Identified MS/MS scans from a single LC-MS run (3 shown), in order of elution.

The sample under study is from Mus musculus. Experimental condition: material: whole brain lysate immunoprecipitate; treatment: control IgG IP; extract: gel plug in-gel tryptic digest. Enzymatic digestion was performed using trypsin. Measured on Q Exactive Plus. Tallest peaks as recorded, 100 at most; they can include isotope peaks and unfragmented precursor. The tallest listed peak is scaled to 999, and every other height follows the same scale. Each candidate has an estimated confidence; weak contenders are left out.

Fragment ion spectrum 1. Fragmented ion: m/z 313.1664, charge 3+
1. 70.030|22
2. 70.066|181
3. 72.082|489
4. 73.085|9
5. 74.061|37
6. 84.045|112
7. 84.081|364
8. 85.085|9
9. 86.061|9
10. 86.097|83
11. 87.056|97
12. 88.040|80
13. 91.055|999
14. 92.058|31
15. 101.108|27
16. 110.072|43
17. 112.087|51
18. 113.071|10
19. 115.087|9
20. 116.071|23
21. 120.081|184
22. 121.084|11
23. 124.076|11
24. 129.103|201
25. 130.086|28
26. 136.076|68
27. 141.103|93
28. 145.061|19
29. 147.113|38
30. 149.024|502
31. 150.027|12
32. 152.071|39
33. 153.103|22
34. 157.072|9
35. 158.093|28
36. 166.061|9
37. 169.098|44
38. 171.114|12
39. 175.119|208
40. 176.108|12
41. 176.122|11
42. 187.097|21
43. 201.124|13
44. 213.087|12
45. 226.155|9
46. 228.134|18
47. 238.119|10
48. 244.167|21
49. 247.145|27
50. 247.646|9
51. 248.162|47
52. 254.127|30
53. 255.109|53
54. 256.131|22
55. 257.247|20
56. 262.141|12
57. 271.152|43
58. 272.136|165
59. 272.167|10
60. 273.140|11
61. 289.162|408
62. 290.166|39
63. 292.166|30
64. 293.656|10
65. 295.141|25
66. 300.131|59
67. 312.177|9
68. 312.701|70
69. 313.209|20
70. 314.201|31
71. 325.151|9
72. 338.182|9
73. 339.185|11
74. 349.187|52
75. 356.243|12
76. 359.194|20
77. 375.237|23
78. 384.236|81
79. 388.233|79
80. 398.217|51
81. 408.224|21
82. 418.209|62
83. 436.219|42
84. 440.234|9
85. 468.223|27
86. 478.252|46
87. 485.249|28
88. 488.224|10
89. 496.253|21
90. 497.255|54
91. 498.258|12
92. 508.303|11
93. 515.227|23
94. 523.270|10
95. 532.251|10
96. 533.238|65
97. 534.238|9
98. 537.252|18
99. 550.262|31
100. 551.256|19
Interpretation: KYGSNVNR
Certainty: almost certain
Competing matches: none close
Organism: Mus musculus | Precursor neutral mass: 936.477 Da | Order taken from the database: K1-Y2
Assignments:
* 175.119 = y_1
* 289.162 = y_2
* 388.233 = y_3
* 292.166 = b_2
* 349.187 = b_3
* 436.219 = b_4
* 550.262 = b_5
* 158.093 = y_1-NH3
* 271.152 = y_2-H2O
* 272.136 = y_2-NH3
* 485.249 = y_4-NH3
* 418.209 = b_4-H2O
* 532.251 = b_5-H2O
* 533.238 = b_5-NH3
* 101.108 = a_1
* 408.224 = a_4
* 72.082 = immonium V
* 84.081 = immonium K-NH3
* 87.056 = immonium N
* 112.087 = immonium R-NH3
* 136.076 = immonium Y
* 73.085 = immonium V iso1
* 85.085 = immonium K-NH3 iso1
* 176.122 = y_1 iso1
* 273.140 = y_2-NH3 iso1
* 290.166 = y_2 iso1
* 534.238 = b_5-NH3 iso1

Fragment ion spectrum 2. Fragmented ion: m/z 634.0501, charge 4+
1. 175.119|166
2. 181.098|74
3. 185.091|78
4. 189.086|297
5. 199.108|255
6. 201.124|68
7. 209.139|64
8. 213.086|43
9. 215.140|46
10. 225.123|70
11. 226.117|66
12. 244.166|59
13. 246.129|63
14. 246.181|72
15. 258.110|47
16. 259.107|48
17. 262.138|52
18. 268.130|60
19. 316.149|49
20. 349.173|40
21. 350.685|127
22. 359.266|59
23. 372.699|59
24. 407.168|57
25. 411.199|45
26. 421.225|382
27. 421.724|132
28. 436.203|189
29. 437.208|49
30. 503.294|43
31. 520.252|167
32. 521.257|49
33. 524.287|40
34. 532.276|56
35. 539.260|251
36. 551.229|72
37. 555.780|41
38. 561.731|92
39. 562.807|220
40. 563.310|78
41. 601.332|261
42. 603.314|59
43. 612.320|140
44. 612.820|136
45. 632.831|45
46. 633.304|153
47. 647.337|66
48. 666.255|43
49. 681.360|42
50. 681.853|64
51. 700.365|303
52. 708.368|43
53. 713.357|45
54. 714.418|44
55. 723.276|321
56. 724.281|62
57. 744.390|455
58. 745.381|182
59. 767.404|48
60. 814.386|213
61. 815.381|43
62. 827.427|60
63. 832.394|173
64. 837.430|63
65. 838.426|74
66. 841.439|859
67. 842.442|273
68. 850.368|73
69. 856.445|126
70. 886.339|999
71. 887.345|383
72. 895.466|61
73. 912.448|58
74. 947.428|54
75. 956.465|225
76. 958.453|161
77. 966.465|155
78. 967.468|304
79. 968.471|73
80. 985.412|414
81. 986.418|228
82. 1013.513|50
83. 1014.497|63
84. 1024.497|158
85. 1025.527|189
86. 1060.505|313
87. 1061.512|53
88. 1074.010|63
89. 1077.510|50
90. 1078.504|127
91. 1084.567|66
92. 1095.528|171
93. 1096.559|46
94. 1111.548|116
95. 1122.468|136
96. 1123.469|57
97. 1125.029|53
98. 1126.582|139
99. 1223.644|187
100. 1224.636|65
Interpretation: TSPTSGEGTRPGGIIHVYGDDSSDK
Certainty: highly likely
Competing matches: none close
Precursor neutral mass: 2532.171 Da | Order taken from the database: T1-S2, P3-T4, S5-I15, D24-K25
Assignments:
* 262.138 = y_2
* 349.173 = y_3
* 436.203 = y_4
* 551.229 = y_5
* 666.255 = y_6
* 723.276 = y_7
* 886.339 = y_8
* 985.412 = y_9
* 1122.468 = y_10
* 561.731 = y_10^2
* 1074.010 = y_21^2
* 189.086 = b_2
* 268.130 = b_3-H2O
* 437.208 = y_4 iso1
* 724.281 = y_7 iso1
* 887.345 = y_8 iso1
* 986.418 = y_9 iso1
* 1123.469 = y_10 iso1

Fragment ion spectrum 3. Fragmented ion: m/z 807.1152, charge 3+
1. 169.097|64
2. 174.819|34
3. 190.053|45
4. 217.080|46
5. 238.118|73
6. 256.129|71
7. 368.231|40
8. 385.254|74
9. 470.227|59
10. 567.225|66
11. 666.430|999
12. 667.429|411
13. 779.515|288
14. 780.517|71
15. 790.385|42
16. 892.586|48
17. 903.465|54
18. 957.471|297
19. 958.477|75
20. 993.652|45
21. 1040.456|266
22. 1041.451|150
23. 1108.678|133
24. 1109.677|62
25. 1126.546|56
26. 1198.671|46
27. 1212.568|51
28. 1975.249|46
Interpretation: ARPAAQSSTSPASVDTLLPALPLR
Certainty: highly likely
Competing matches: none close
Organism: Mus musculus | Precursor neutral mass: 2418.324 Da | Order taken from the database: A1-S10, P11-V14, P19-L21, P22-R24
Assignments:
* 385.254 = y_3
* 666.430 = y_6
* 779.515 = y_7
* 892.586 = y_8
* 993.652 = y_9
* 1108.678 = y_10
* 957.471 = b_10
* 368.231 = y_3-NH3
* 470.227 = b_10-H2O^2
* 169.097 = internal PA
* 217.080 = internal DT
* 238.118 = internal SPA-H2O
* 256.129 = internal SPA
* 667.429 = y_6 iso1
* 780.517 = y_7 iso1
* 958.477 = b_10 iso1
* 1109.677 = y_10 iso1